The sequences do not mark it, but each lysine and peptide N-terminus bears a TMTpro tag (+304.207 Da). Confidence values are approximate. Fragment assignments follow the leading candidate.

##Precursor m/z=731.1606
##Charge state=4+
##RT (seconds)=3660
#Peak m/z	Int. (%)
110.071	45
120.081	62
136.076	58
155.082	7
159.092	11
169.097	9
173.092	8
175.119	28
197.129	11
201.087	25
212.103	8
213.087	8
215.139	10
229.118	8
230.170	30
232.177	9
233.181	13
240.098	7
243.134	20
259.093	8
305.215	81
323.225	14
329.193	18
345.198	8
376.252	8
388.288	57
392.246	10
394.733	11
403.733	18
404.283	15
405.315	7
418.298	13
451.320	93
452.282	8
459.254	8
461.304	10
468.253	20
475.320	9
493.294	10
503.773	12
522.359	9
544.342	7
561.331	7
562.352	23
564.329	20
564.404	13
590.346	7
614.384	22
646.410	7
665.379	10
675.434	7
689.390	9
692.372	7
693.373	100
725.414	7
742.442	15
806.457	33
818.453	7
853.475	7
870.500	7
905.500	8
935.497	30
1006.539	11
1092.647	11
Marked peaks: 136.076 immonium Y, 305.215 tag ion, 392.246 b1, 451.320 y1, 493.294 b2, 564.329 b3, 614.384 y2, 665.379 a4, 675.434 int(LEK), 693.373 b4, 725.414 y3-NH3, 742.442 y3, 806.457 b5, 853.475 y4-NH3, 870.500 y4, 935.497 b6, 1006.539 b7
Best candidate: STAELEAEELEKLQQYK
Assignment confidence: 99%
Mods: only the fixed ones; Formula: C111[13C]21H216N24[15N]6O42; Monoisotopic mass: 2920.6215 Da; Share of listed intensity explained: 43%; Organism: Homo sapiens

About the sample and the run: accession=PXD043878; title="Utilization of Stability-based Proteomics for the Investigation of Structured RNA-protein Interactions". The sample analysed here came from Homo sapiens. Proteins were subjected to digestion with trypsin. The mass spectrometer used was Orbitrap Exploris 480, with HCD as the fragmentation method.